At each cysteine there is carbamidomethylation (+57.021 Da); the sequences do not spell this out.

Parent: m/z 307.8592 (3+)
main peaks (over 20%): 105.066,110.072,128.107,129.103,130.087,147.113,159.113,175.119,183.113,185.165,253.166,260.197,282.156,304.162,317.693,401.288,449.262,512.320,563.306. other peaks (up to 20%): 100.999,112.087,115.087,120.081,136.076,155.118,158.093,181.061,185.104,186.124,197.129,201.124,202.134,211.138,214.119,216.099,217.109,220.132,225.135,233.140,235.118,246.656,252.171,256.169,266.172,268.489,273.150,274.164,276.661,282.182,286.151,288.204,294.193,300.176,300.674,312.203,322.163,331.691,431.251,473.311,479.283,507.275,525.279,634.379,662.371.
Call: [+42.0106]-LRHNVIK - 0.65; else something else - 0.35
Observed mass: 920.556 Da
Interpreted peaks: 110.072 imm. H, 112.087 imm. R-NH3, 128.107 a1, 129.103 y1-H2O, 130.087 y1-NH3, 147.113 y1, 225.135 b3²⁺, 260.197 y2, 273.150 b4-H2O²⁺, 282.156 b4²⁺, 294.193 b2-H2O, 312.203 b2, 331.691 b5²⁺, 431.251 b3-H2O, 449.262 b3, 473.311 y4, 507.275 int RHNV, 563.306 b4, 634.379 a5, 662.371 b5

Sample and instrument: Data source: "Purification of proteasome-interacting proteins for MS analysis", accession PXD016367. Source organism: Homo sapiens. Experimental condition: strain: HCT116; material: cells; genotype: PSMD6-EGFP-3xFLAG knock-in (homozygous); treatment: formaldehyde cross-linking 0.2%; extract: anti-FLAG pull-down, FLAG peptide elution. Digestion of the proteins employed trypsin. Tandem mass spectra were obtained on Q Exactive by means of HCD fragmentation.